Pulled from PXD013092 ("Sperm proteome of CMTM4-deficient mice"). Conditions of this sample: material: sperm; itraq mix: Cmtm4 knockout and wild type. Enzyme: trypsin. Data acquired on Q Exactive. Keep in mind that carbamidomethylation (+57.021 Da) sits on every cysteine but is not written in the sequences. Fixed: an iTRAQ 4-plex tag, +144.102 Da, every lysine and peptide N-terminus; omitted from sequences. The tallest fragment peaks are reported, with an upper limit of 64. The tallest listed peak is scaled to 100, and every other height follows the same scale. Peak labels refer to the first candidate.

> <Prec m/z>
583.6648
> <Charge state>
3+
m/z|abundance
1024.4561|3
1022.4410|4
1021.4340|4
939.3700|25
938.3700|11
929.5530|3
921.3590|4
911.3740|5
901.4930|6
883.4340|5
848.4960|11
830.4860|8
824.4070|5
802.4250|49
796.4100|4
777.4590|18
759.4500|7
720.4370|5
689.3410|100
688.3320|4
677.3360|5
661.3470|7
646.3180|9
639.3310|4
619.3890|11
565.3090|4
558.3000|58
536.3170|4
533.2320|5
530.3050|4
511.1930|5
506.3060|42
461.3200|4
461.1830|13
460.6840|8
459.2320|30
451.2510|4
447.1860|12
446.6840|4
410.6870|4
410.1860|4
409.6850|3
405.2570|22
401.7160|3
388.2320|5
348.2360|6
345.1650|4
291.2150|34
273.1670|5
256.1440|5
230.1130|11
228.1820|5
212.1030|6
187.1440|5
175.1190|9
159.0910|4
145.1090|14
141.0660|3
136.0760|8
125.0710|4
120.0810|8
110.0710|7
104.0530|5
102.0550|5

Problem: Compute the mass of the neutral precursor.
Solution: 1747.973 Da [(m/z − 1.00728) × 3].

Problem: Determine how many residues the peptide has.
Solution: It contains 14 residues.

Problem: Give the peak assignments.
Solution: {"y1 +K": 291.22, "y2 +N": 405.26, "y3 +T": 506.31, "y4 +L": 619.39, "y5 +T": 720.44, "y6 +G": 777.46, "y7 +A": 848.50, "b1 +Q": 273.17, "b3 +AD": 459.23, "b4 +V": 558.30, "b5 +M": 689.34, "b6 +I": 802.43, "b7 +V": 901.49, "y2-NH3": 388.23, "y6-H2O": 759.45, "y7-H2O": 830.49, "y8-H2O": 929.55, "a4": 530.31, "a5": 661.35, "internal-AGT-H2O": 212.10, "internal-AGT": 230.11, "immonium M": 104.05, "whole tag": 145.11}

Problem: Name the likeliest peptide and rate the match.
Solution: QADVMIVAGTLTNK
Reliability: very high, 99%

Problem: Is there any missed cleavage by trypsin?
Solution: No missed sites.

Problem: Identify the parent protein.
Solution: NADH dehydrogenase [ubiquinone] iron-sulfur protein 7, mitochondrial (Ndufs7, Q9DC70), residues 127 to 140.